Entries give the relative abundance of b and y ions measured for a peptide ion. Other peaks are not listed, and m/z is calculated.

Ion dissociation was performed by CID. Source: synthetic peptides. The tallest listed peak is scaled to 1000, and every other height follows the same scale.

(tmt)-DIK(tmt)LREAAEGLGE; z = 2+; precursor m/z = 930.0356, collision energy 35
mass=345.197;height=90 = b1 / mass=458.281;height=20 = b2 / mass=522.770;height=20 = y10++ /
mass=607.387;height=90 = b6++ / mass=642.906;height=60 = b7++ / mass=678.424;height=120 = b8++ /
mass=701.399;height=30 = y11++ / mass=742.945;height=540 = b9++ / mass=757.941;height=1000 = y12++ /
mass=771.456;height=180 = b10++ / mass=815.539;height=110 = b3 / mass=827.998;height=270 = b11++ /
mass=856.509;height=230 = b12++ / mass=1044.532;height=60 = y10 / mass=1084.724;height=20 = b5 /
mass=1213.767;height=20 = b6 / mass=1284.804;height=10 = b7 / mass=1355.841;height=20 = b8 /
mass=1401.790;height=40 = y11 / mass=1484.884;height=10 = b9 / mass=1514.874;height=90 = y12

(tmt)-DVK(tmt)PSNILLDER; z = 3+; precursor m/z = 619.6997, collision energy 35
mass=304.162;height=784 = y2 / mass=345.197;height=81 = b1 / mass=401.265;height=81 = b3++ /
mass=606.871;height=108 = b7++ / mass=663.413;height=108 = b8++ / mass=719.955;height=108 = b9++ /
mass=756.951;height=54 = y11++ / mass=758.441;height=54 = y6 / mass=777.469;height=1000 = b10++ /
mass=801.523;height=27 = b3 / mass=841.990;height=189 = b11++ / mass=1056.568;height=27 = y9

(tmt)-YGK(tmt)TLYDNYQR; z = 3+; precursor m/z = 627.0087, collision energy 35
mass=393.234;height=30 = b1 / mass=404.260;height=40 = b3++ / mass=454.784;height=60 = b4++ /
mass=466.241;height=10 = y3 / mass=511.326;height=130 = b5++ / mass=580.284;height=490 = y4 /
mass=592.858;height=120 = b6++ / mass=650.371;height=1000 = b7++ / mass=695.311;height=30 = y5 /
mass=707.393;height=310 = b8++ / mass=715.385;height=10 = y9++ / mass=743.896;height=130 = y10++ /
mass=788.924;height=150 = b9++ / mass=852.953;height=190 = b10++ / mass=858.374;height=60 = y6 /
mass=908.561;height=10 = b4 / mass=971.458;height=20 = y7 / mass=1021.645;height=10 = b5 /
mass=1072.506;height=20 = y8

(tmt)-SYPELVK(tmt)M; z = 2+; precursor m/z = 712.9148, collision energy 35
mass=317.202;height=300 = b1 / mass=473.286;height=30 = y6++ / mass=480.266;height=480 = b2 /
mass=507.316;height=290 = y2 / mass=554.817;height=50 = y7++ / mass=577.318;height=30 = b3 /
mass=606.385;height=170 = y3 / mass=638.389;height=680 = b7++ / mass=706.361;height=80 = b4 /
mass=719.469;height=140 = y4 / mass=819.445;height=180 = b5 / mass=848.511;height=60 = y5 /
mass=918.513;height=200 = b6 / mass=945.564;height=1000 = y6 / mass=1108.627;height=180 = y7

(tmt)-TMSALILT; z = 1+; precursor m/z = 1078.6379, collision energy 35
mass=462.258;height=30 = b2 / mass=549.290;height=60 = b3 / mass=620.328;height=200 = b4 /
mass=733.412;height=600 = b5 / mass=846.496;height=1000 = b6 / mass=959.580;height=830 = b7